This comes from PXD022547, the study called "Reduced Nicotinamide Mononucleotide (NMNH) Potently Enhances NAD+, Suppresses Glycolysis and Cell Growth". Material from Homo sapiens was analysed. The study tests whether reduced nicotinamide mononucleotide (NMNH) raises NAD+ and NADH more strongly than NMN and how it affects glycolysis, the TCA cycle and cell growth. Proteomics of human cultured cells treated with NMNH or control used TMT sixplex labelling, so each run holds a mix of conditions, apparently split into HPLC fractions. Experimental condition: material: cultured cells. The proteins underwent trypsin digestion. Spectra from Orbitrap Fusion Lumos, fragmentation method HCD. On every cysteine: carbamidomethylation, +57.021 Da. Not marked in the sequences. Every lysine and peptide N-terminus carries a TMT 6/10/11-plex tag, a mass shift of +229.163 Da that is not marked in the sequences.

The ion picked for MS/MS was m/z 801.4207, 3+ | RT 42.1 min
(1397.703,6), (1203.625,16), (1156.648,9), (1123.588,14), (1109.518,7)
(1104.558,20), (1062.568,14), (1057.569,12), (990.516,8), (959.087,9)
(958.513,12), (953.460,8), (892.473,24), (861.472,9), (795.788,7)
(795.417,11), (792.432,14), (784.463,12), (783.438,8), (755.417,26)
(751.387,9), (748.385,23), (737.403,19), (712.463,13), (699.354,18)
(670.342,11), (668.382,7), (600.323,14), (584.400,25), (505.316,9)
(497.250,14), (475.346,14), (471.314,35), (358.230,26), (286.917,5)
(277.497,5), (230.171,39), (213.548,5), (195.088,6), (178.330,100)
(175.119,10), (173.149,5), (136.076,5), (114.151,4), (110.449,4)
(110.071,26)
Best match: TMSAQIEGGVHGLHSYEK
How sure: 0.99
Alternative assignments: -
Formula: C99[13C]8H170N26[15N]2O32S
Monoisotopic mass: 2401.2466 Da
Mass error: -2.6 ppm
Share of listed intensity explained: 40%
Bonds covered: 10 of 17
From protein: Inosine-5'-monophosphate dehydrogenase 1 (IMPDH1, P20839)
Position in protein: 494-511
Protein's organism: Homo sapiens
Stretches of unproven order: T1-Q5, H11-G12, E17-K18
Fragment annotation: 110.071: H immonium, 136.076: Y immonium, 230.171: intact tag, 505.316: y2, 600.323: y8^2, 668.382: y3, 699.354: b12^2, 737.403: y4-18, 748.385: b5, 755.417: y4, 795.417: precursor-18^3, 861.472: b6, 892.473: y5, 990.516: b7, 1104.558: b9, 1203.625: b10, 1397.703: b12